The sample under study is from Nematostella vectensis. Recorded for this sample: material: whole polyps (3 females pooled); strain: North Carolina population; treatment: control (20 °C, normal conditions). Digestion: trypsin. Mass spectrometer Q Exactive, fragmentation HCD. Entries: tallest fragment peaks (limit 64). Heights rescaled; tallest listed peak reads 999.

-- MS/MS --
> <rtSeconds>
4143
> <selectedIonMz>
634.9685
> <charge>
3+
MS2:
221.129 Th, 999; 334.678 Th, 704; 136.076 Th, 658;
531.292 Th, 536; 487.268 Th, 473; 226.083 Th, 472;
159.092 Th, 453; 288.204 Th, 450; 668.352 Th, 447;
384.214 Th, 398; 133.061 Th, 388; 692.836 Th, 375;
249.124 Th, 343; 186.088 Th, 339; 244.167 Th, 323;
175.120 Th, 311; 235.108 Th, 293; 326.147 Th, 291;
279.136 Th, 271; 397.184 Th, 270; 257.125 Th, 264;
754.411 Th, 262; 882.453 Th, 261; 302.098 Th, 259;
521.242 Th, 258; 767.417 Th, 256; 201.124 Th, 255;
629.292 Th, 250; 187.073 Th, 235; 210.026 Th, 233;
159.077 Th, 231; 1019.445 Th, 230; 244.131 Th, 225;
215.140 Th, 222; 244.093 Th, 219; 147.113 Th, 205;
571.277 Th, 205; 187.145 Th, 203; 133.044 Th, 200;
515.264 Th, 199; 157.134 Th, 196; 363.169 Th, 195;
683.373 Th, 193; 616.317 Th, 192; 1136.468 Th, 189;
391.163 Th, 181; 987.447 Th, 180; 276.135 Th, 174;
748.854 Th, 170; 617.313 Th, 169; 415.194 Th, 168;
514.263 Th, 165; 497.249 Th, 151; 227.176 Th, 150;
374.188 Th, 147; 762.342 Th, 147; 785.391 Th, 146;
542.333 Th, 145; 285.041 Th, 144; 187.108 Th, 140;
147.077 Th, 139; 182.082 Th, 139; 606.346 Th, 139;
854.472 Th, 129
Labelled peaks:
mz,ion
334.678,y5 2+
531.292,y4
226.083,b2-H2O
288.204,y2
668.352,y5
384.214,y6 2+
692.836,y11 2+
175.120,y1
882.453,y7
767.417,y6
629.292,parent-NH3 3+
244.093,b2
571.277,y9 2+
133.044,imm(C(cam))
363.169,a3
1136.468,b9
391.163,b3
514.263,y4-NH3
762.342,b6
Plausible peptides:
  [Acetyl]-SNFQKDC[Carbamidomethyl]VDVHNELR [99%]
Modifications: acetylation on the N-terminus and carbamidomethylation on C7 | Elemental formula: C79H123N25O28S | Theoretical neutral mass: 1901.8690 Da | Share of listed intensity explained: 34% | Cleavages seen: 10 of 14 | Protein match: SCP domain-containing protein (NEMVEDRAFT_v1g196778, A7RGC8) | Protein's organism: Nematostella vectensis | Stretches of unproven order: S1-N2, K5-D6, C7-V8, N12-E13